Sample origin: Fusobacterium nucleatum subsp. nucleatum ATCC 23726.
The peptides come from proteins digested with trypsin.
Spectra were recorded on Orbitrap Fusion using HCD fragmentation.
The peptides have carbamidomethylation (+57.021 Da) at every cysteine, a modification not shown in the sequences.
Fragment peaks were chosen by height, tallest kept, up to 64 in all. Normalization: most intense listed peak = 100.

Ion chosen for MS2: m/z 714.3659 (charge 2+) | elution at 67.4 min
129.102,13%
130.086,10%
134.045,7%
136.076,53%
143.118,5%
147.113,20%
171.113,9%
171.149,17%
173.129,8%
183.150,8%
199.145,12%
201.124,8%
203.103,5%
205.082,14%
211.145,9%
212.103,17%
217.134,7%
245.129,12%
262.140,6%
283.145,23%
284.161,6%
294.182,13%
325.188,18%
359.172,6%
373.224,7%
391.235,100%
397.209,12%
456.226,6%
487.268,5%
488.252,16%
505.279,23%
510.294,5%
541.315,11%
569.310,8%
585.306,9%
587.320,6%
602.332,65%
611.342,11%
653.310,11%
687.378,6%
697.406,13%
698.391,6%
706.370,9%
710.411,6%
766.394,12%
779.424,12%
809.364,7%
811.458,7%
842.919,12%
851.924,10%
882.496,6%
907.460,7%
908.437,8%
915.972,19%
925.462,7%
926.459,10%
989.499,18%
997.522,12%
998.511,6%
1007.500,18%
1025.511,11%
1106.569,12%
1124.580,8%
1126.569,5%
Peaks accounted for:
| m/z | ion |
|---|---|
| 129.102 | y1-H2O |
| 130.086 | y1-NH3 |
| 136.076 | Imm-Y |
| 147.113 | y1 |
| 173.129 | a2 |
| 201.124 | b2 |
| 284.161 | b3-H2O |
| 397.209 | y3 |
| 510.294 | y4 |
| 611.342 | y5 |
| 710.411 | y6 |
| 811.458 | y7 |
| 882.496 | y8 |
| 997.522 | y9 |
| 1126.569 | y10 |
Top hit: ISTEDATVTISYK 99%
Elemental formula: C62H102N14O24 | Precursor mass error: -1.3 ppm | Cleavages seen: 10 of 12 | Protein: Uncharacterized protein (HMPREF0397_0383, D5RAZ8) | Observed mass: 1426.717 Da